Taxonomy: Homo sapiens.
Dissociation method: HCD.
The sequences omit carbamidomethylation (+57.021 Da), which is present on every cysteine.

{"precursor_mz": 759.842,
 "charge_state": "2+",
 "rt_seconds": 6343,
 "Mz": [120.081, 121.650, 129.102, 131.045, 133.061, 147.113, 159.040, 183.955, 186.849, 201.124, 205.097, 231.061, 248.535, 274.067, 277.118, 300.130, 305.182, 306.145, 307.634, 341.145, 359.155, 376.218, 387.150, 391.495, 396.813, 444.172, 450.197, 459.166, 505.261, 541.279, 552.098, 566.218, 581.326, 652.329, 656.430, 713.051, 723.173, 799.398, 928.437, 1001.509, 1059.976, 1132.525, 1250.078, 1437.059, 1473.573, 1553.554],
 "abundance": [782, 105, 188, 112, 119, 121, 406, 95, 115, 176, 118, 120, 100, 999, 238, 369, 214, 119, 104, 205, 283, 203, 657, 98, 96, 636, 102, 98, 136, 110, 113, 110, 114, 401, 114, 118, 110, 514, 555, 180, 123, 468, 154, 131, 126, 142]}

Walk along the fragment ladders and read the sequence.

A neutral mass of 1517.669 Da follows from the precursor at m/z 759.842 with charge 2+.

y series read C-terminus first; origin at water plus a proton (19.018):
y1 147.113: +128.095 = K
y3 305.182: +158.069 = possibly A + S, or G + T
y4 376.218: +71.036 = A
y5 505.261: +129.043 = E
y6 652.329: +147.068 = F
y7 799.398: +147.069 = F
y8 928.437: +129.039 = E
y10 1132.525: +204.088 = possibly F + G
From the last y ion to the whole peptide (MH+): 386.15 = residues not identified by this step

Reading the b ions from the N-terminus, with a proton (1.007) as the start:
b1 159.040: +158.033 = D with the terminal +43.01
b2 274.067: +115.027 = D
b3 387.150: +113.083 = L/I
b4 444.172: +57.022 = G

Joining the ladders at b 444.172 and y 928.437: 147.07 = F

Result: (+43.01)-DDLGFEFFEA[158.069]K, incomplete where a mass is shown. Mass does not tell L from I, so L stands for either.

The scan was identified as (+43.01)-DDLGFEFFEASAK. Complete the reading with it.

- SA: calculated 158.069, observed 158.069
Calculated mass 1517.667 Da; observed 1517.669 Da.

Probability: 99%
Marked peaks:
- y1 +K, 147.113
- y3 +SA, 305.182
- y4 +A, 376.218
- y5 +E, 505.261
- y6 +F, 652.329
- y7 +F, 799.398
- y8 +E, 928.437
- y10 +GF, 1132.525
- b1 +(+43.01)-D, 159.040
- b2 +D, 274.067
- b3 +L, 387.150
- b4 +G, 444.172
- y1-H2O, 129.102
- y2-NH3, 201.124
- a1, 131.045
- a3, 359.155
- GF internal, 205.097
- FE internal, 277.118
- F immonium, 120.081